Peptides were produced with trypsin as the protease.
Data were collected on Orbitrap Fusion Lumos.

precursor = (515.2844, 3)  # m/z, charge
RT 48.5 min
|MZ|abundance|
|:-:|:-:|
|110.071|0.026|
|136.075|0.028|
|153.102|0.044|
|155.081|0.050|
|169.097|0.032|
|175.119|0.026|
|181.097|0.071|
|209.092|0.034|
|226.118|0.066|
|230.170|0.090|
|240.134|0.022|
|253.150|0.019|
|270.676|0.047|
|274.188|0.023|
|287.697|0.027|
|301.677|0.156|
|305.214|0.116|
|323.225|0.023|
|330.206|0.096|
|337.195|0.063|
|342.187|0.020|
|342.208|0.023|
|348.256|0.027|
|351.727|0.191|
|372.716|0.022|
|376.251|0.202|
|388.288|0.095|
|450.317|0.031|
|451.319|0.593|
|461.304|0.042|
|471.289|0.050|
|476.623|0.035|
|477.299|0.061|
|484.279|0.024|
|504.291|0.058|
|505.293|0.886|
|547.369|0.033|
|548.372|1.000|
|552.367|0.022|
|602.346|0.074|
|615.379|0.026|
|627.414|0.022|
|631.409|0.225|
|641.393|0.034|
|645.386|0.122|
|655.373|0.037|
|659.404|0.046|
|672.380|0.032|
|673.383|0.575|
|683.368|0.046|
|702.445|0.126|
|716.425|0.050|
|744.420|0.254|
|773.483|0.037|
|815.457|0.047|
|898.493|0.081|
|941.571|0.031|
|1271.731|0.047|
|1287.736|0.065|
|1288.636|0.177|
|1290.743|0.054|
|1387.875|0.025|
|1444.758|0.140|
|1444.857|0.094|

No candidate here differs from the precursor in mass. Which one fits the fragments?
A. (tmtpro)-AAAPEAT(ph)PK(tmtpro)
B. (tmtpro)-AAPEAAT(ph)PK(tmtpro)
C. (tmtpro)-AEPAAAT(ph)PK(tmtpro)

C, that is, (tmtpro)-AEPAAAT(ph)PK(tmtpro). Matched b and y ions per candidate: 6 for A, 6 for B and 8 for C.

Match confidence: 0.99
Fragment matches:
m/z 548.372: y2
m/z 505.293: b2
m/z 451.319: y1
m/z 673.383: b4
m/z 744.420: b5
m/z 631.409: y3-H3PO4
m/z 376.251: b1
m/z 351.727: y4-H3PO4^2
m/z 702.445: y4-H3PO4
m/z 645.386: a4
m/z 305.214: tag ion
m/z 898.493: b7-H3PO4
m/z 602.346: b3
m/z 477.299: a2
m/z 716.425: a5
m/z 471.289: y7-H3PO4^2
m/z 815.457: b6
m/z 655.373: b4-H2O
m/z 773.483: y5-H3PO4
m/z 169.097: internal PA
m/z 941.571: y7-H3PO4
m/z 348.256: a1
m/z 240.134: internal PAA